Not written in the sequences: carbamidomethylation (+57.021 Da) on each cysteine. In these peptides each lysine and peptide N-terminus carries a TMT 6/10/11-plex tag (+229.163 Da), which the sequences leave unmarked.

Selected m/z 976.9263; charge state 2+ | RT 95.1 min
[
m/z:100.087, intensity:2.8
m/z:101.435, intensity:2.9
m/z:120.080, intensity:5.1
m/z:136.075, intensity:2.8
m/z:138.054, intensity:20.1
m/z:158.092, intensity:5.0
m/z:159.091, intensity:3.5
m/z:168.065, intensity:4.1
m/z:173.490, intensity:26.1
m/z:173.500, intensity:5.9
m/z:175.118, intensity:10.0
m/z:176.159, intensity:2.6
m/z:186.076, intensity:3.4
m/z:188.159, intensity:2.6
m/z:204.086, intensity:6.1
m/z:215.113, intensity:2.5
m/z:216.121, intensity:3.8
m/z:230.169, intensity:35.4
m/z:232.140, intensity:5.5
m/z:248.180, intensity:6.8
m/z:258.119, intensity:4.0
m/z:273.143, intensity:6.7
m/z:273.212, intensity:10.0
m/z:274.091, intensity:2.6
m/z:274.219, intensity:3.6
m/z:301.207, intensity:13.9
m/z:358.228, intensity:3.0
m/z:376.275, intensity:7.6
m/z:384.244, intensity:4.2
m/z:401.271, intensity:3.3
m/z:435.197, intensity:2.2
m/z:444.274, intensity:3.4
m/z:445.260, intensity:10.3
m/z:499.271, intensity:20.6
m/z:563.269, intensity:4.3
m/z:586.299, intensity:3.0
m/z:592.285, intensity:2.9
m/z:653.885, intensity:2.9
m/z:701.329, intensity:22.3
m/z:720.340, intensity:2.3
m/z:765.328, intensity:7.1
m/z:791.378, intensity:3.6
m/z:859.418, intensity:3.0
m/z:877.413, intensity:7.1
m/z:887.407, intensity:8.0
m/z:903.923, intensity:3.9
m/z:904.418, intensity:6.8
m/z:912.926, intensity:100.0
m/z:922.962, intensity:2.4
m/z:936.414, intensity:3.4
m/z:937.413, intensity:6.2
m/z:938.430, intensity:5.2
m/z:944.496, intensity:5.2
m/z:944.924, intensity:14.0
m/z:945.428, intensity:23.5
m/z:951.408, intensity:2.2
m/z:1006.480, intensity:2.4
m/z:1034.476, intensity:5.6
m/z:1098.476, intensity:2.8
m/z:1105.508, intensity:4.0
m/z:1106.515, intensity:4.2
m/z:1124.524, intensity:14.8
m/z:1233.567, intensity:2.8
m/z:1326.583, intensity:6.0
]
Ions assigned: 175.12 -> y(1) +R | 232.14 -> y(2) +G | 301.21 -> b(1) +A | 563.27 -> b(3) +M(ox)D | 765.33 -> b(5) +SD | 951.41 -> b(6) +W | 1098.48 -> b(7) +F | 158.09 -> y(1)-NH3 | 215.11 -> y(2)-NH3 | 592.29 -> y(5)-CH4SO | 720.34 -> y(6)-CH4SO | 791.38 -> y(7)-CH4SO | 1124.52 -> y(9)-CH4SO | 1326.58 -> y(11)-CH4SO | 384.24 -> b(2)-CH4SO | 499.27 -> b(3)-CH4SO | 586.30 -> b(4)-CH4SO | 701.33 -> b(5)-CH4SO | 887.41 -> b(6)-CH4SO | 1034.48 -> b(7)-CH4SO | 1105.51 -> b(8)-CH4SO | 1233.57 -> b(9)-CH4SO | 273.21 -> a(1) | 944.92 -> precursor-CH4SO^2+ | 120.08 -> imm. F | 136.08 -> imm. Y | 159.09 -> imm. W | 230.17 -> intact tag | 945.43 -> precursor-CH4SO^2+ isotope | 1106.52 -> b(8)-CH4SO isotope
Proposed sequence: AM(ox)DSDWFAQNYM(ox)GR [fairly confident, 90%]
Modified residues: oxidation on M2 and oxidation on M12; Error: -0.8 ppm

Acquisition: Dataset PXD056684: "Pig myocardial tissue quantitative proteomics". Sample: Sus scrofa domesticus. Conditions of this sample: strain: Large White; material: myocardial tissue. Enzyme used for proteolysis: trypsin. The instrument was Orbitrap Fusion, and the fragmentation method was HCD.